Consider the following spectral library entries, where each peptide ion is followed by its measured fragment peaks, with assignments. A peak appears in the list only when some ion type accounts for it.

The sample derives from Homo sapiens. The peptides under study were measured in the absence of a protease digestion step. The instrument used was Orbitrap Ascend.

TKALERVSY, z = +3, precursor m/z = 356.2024
136.076 (100) (imm Y)
182.081 (35) (y1)
212.140 (3) (b2-H2O)
230.151 (5) (b2)
269.114 (4) (y2)
301.188 (3) (b3)
470.273 (15) (internal-ALER)
472.253 (3) (internal-ERVS)
524.287 (5) (y4)
653.326 (5) (y5)
699.417 (12) (b6)
Reliability: very high, 99%

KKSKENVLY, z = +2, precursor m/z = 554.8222
136.076 (6) (imm Y)
182.081 (9) (y1)
240.170 (1) (b2-NH3)
257.197 (3) (b2)
295.166 (9) (y2)
455.282 (2) (b8-H2O²⁺)
472.324 (2) (b4)
490.775 (2) (y8²⁺)
545.816 (7) (precursor-H2O²⁺)
546.311 (12) (precursor-NH3²⁺)
698.382 (2) (b6-NH3)
715.411 (2) (b6)
786.482 (11) (a7)
796.464 (1) (b7-H2O)
797.452 (12) (b7-NH3)
814.479 (43) (b7)
852.444 (14) (y7)
899.568 (42) (a8)
910.537 (20) (b8-NH3)
927.563 (100) (b8)
980.544 (15) (y8)
Reliability: very high, 99%

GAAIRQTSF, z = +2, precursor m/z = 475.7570
120.081 (71) (imm F)
129.066 (10) (b2)
166.087 (52) (y1)
189.088 (8) (internal-TS)
200.103 (10) (b3)
253.119 (28) (y2)
341.231 (4) (internal-AIR)
384.212 (7) (b8-H2O²⁺)
469.289 (19) (b5)
569.353 (5) (a6)
597.349 (9) (b6)
638.326 (66) (y5)
670.403 (14) (a7)
680.386 (12) (b7-H2O)
698.396 (44) (b7)
751.411 (57) (y6)
757.436 (18) (a8)
767.417 (17) (b8-H2O)
785.429 (68) (b8)
804.437 (9) (y7-H2O)
822.448 (100) (y7)
Reliability: very high, 99%

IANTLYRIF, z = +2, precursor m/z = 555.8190
120.081 (63) (imm F)
136.076 (48) (imm Y)
157.134 (19) (a2)
166.087 (8) (y1)
185.129 (8) (b2)
198.088 (4) (internal-NT-H2O)
216.098 (6) (internal-NT)
261.160 (5) (y2-H2O)
299.172 (5) (b3)
400.220 (6) (b4)
435.272 (11) (y3)
454.754 (6) (y7-H2O²⁺)
598.336 (62) (y4)
711.422 (44) (y5)
812.470 (13) (y6)
908.500 (12) (y7-H2O)
909.491 (12) (y7-NH3)
926.512 (100) (y7)
997.545 (67) (y8)
Reliability: very high, 99%

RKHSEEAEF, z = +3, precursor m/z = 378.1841
110.071 (12) (imm H)
120.081 (100) (imm F)
166.087 (45) (y1)
277.119 (8) (y2-H2O)
310.668 (6) (b5-H2O²⁺)
384.194 (8) (b6²⁺)
422.263 (4) (b3)
475.231 (4) (b8-H2O²⁺)
484.234 (12) (b8²⁺)
749.370 (15) (b6-H2O)
767.380 (10) (b6)
820.404 (21) (b7-H2O)
838.418 (42) (b7)
Reliability: very high, 99%